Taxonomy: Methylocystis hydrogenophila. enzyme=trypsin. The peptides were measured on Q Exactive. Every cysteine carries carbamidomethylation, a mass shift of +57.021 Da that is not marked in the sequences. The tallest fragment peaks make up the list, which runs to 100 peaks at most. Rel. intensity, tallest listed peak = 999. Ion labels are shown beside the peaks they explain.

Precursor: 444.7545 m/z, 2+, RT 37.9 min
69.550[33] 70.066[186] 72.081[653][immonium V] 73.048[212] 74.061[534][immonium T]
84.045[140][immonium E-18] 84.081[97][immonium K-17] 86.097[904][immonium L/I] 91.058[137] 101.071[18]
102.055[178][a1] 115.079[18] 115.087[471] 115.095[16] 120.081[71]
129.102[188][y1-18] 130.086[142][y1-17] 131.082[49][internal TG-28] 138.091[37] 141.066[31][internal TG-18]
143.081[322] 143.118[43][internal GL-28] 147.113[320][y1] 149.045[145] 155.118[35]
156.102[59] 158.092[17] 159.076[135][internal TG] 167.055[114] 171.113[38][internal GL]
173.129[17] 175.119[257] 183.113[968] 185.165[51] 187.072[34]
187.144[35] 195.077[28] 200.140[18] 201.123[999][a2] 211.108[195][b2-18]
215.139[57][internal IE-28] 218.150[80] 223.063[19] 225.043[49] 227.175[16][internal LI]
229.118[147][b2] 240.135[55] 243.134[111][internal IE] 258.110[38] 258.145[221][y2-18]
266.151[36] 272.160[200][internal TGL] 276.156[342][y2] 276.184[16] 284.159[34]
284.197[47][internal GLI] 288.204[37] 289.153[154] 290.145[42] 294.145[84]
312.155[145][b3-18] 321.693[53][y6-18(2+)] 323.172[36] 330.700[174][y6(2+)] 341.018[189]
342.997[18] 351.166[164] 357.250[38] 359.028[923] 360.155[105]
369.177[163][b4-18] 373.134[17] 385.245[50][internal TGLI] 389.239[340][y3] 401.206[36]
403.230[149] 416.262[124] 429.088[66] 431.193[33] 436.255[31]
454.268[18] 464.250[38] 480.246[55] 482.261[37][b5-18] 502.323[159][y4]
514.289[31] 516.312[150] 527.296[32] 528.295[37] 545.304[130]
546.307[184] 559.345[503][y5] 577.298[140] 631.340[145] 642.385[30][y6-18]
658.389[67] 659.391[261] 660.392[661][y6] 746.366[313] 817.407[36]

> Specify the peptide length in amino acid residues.
Residues: 8.

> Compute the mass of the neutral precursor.
It is 887.494 Da, since (m/z − 1.00728) × 2 gives that value.

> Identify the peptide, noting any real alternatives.
EVTGLIEK, 99%
Apparently also in the isolation window: AADDLLDR (2+, m/z 444.72): b2 143.08, y1 175.12, b3 258.11, y2 290.15, b4 373.13, y3 403.23, y4 516.31, y5 631.34, y6 746.37, y7 817.41